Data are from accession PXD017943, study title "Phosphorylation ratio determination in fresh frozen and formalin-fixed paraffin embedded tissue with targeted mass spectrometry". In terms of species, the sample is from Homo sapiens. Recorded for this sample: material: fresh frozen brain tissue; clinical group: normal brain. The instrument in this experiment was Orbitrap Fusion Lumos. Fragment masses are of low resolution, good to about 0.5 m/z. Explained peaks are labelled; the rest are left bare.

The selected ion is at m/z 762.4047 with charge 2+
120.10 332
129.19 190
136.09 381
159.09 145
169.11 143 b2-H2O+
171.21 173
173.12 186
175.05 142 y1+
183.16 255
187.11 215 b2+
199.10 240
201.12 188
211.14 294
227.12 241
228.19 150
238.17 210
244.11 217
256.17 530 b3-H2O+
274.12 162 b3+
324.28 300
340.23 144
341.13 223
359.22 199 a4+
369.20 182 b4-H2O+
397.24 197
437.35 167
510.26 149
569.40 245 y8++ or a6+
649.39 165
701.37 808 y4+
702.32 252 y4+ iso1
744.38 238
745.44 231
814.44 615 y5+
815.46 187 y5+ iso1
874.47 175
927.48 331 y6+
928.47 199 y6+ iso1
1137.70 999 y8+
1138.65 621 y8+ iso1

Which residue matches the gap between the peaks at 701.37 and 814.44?
The match is leucine or isoleucine (L/I): gap 113.07, residue mass 113.08.

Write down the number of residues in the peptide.
Length: 12 residues.

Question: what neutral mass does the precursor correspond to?
It comes to 1522.795 Da, via (m/z − 1.00728) × 2.

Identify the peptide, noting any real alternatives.
VSSLPLLLPY(ph)WR
Probability correct: 0.99